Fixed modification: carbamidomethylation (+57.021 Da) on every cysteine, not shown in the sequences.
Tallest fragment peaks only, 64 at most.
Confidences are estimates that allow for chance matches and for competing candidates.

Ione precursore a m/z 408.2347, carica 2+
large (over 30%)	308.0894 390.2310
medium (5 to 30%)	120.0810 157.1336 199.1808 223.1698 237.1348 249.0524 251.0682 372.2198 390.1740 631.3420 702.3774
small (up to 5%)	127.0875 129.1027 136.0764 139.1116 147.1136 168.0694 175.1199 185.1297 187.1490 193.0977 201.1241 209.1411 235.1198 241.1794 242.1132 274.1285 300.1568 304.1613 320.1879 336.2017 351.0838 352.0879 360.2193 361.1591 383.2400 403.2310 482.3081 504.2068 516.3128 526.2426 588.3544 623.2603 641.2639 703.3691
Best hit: LADLVER
Probability correct: 90%
Theoretical neutral mass: 814.4549 Da | Bond coverage: 6 of 6 | Precursor neutral mass: 814.455 Da | Order taken from the database: none
Peak identities:
157.1336 → a2
175.1199 → y1
185.1297 → b2
300.1568 → b3
304.1613 → y2
403.2310 → y3
516.3128 → y4
631.3420 → y5
702.3774 → y6

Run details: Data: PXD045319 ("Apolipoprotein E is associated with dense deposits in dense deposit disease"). This sample is of Homo sapiens origin. Recorded for this sample: material: laser-microdissected glomeruli (FFPE kidney biopsy). Proteins were proteolysed with trypsin.